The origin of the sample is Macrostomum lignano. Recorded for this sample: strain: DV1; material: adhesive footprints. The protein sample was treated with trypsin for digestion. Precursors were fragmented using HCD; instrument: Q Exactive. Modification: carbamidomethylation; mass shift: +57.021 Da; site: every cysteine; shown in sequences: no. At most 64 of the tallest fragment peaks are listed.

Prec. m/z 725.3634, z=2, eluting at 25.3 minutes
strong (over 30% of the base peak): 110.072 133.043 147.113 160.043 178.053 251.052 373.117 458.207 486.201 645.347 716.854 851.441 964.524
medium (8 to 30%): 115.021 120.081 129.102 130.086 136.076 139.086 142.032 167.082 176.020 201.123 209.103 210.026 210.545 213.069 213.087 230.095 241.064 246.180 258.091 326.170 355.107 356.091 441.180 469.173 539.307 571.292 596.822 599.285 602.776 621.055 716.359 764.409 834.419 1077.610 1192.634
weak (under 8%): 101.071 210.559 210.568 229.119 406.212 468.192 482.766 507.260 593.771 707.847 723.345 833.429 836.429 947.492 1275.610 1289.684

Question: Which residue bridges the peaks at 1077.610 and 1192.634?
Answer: The distance between the peaks is 115.024, which fits the residue mass of aspartate (D), 115.027.

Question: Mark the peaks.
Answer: {"147.113": "y(1)", "246.180": "y(2)", "406.212": "y(3)", "507.260": "y(4)", "764.409": "y(6)", "851.441": "y(7)", "964.524": "y(8)", "482.766": "y(8)²⁺", "1077.610": "y(9)", "539.307": "y(9)²⁺", "1192.634": "y(10)", "596.822": "y(10)²⁺", "1289.684": "y(11)", "645.347": "y(11)²⁺", "258.091": "b(2)", "373.117": "b(3)", "486.201": "b(4)", "599.285": "b(5)", "602.776": "b(10)²⁺", "129.102": "y(1)-H2O", "130.086": "y(1)-NH3", "833.429": "y(7)-H2O", "834.419": "y(7)-NH3", "947.492": "y(8)-NH3", "355.107": "b(3)-H2O", "468.192": "b(4)-H2O", "593.771": "b(10)-H2O²⁺", "133.043": "a(1)", "230.095": "a(2)", "458.207": "a(4)", "571.292": "a(5)", "716.359": "precursor-H2O²⁺", "716.854": "precursor-NH3²⁺", "201.123": "int(IS)", "213.087": "int(PD)", "229.119": "int(DL)", "326.170": "int(PDL)"}

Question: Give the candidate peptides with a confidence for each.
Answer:
- CPDLISTRTCVK (confident)